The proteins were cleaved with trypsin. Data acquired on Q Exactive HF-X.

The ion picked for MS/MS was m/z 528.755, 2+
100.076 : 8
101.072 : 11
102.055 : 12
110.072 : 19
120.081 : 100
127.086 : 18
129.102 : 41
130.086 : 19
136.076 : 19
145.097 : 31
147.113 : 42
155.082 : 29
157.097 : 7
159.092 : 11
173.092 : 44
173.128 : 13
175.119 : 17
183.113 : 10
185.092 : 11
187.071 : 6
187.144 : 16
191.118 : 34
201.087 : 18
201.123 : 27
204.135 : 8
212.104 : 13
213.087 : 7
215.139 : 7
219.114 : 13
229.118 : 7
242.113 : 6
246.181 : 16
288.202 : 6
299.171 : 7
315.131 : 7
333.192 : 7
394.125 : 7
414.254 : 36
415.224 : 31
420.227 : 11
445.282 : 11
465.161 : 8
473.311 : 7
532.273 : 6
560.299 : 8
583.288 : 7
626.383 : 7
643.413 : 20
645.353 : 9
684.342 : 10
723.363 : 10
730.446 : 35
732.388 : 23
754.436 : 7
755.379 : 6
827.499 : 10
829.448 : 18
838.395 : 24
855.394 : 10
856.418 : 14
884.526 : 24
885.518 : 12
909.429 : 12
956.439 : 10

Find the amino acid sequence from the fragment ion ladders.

From precursor m/z 528.755 and charge 2+, the neutral mass comes to 1055.495 Da.

The y ladder begins at 19.018 (water plus a proton) and is read from the C-terminus:
y1 147.113: +128.095 = K
y2 246.181: +99.068 = V
y4 445.282: +199.101 = a gap consistent with A + Q
y5 560.299: +115.017 = D
y6 723.363: +163.064 = Y
y7 838.395: +115.032 = D
y8 909.429: +71.034 = A
Subtract the last y ion from the whole peptide (MH+): 147.07 = F

From these steps alone: FADYD[gap 199.101]VK.

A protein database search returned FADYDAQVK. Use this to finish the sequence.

199.101: AQ, 199.096 by calculation
The peptide's calculated mass is 1055.492 Da.

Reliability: 0.99
Peak assignments: {"101.072": "imm. Q", "120.081": "imm. F", "129.102": "y1-H2O", "130.086": "y1-NH3", "136.076": "imm. Y", "147.113": "y1", "191.118": "a2", "219.114": "b2", "246.181": "y2", "299.171": "internal AQV", "315.131": "internal DAQ", "394.125": "internal DYD", "445.282": "y4", "465.161": "internal ADYD", "560.299": "y5", "723.363": "y6", "838.395": "y7", "909.429": "y8"}